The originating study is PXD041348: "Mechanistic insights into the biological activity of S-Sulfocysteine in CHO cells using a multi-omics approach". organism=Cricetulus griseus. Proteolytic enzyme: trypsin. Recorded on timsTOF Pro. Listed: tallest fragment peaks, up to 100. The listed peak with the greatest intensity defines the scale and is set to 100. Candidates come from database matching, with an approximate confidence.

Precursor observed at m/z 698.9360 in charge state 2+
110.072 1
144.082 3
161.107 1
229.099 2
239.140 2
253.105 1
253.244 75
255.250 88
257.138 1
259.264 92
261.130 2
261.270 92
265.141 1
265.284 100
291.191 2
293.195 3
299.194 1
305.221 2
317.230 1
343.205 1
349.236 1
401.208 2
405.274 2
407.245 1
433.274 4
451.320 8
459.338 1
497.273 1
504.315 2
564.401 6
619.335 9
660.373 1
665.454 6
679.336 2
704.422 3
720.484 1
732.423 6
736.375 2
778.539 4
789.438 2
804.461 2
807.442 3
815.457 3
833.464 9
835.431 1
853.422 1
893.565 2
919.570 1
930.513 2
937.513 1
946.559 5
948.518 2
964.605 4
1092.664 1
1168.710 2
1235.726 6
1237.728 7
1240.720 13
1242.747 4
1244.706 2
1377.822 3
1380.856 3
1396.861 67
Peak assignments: 451.320 [y1] | 564.401 [y2] | 665.454 [y3] | 778.539 [y4] | 893.565 [y5] | 964.605 [y6] | 433.274 [b1] | 504.315 [b2] | 619.335 [b3] | 732.423 [b4] | 833.464 [b5] | 946.559 [b6] | 815.457 [b5-H2O] | 405.274 [a1] | 1396.861 [prec]
Best candidate: [TMTpro]-QADLTIK[TMTpro]
ID confidence: 0.85
PTMs: a TMTpro tag on the N-terminus and a TMTpro tag on K7
Molecular formula: C50[13C]14H111N11[15N]4O18
Calculated mass: 1395.8583 Da
Mass error: -0.6 ppm
Source protein: Galectin-1 (LGALS1, P48538)
Organism: Cricetulus griseus
Order not fixed by the main ion series: none